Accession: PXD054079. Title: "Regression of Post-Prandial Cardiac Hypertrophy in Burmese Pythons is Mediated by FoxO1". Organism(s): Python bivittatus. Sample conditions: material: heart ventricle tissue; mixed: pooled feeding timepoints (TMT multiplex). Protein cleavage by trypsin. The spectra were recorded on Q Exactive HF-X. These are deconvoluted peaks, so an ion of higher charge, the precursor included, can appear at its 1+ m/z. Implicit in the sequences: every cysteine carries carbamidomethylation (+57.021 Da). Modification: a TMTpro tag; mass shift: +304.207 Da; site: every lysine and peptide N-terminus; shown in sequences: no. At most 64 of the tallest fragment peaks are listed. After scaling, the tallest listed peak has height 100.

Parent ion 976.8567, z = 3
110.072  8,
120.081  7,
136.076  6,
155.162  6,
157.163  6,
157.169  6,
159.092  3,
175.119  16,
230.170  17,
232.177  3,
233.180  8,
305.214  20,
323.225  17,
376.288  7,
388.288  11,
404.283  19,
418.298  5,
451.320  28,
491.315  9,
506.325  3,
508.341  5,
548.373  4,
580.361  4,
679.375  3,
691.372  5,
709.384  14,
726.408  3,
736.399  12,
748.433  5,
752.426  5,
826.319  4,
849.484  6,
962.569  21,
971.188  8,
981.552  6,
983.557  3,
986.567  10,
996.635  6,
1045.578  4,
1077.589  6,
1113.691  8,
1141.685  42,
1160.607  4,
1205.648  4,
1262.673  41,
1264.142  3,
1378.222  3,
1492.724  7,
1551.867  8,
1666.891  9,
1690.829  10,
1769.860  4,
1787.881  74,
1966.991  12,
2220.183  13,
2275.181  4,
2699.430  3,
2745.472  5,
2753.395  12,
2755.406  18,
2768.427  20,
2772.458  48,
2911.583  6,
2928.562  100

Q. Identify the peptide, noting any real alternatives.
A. VSW[Dioxidation]KPPTDDGGADILGYIVER (90%)

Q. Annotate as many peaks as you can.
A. 136.076 immonium Y, 159.092 immonium W, 175.119 y(1), 305.214 tag ion, 376.288 a(1), 404.283 b(1), 491.315 b(2), 679.375 y(5), 691.372 b(3)-H2O, 709.384 b(3), 736.399 y(6), 748.433 internal W[Dioxidation]KP, 849.484 y(7), 962.569 y(8), 971.188 prec-NH3 3+, 1077.589 y(9), 1113.691 a(4), 1141.685 b(4), 1205.648 y(11), 1262.673 y(12), 1492.724 y(14), 1551.867 b(8), 1666.891 b(9), 1690.829 y(16), 1769.860 y(17)-H2O, 1787.881 y(17), 1966.991 b(13), 2220.183 y(18), 2928.562 prec

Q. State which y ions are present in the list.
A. y1, y5, y6, y7, y8, y9, y11, y12, y14, y16, y17 and y18.

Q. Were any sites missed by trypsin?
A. None were missed.

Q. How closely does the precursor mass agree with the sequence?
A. Computed m/z 976.8581, giving -1.5 ppm error.

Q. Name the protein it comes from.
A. Titin (TTN, A0A9F5I8Y1), residues 29541 to 29561.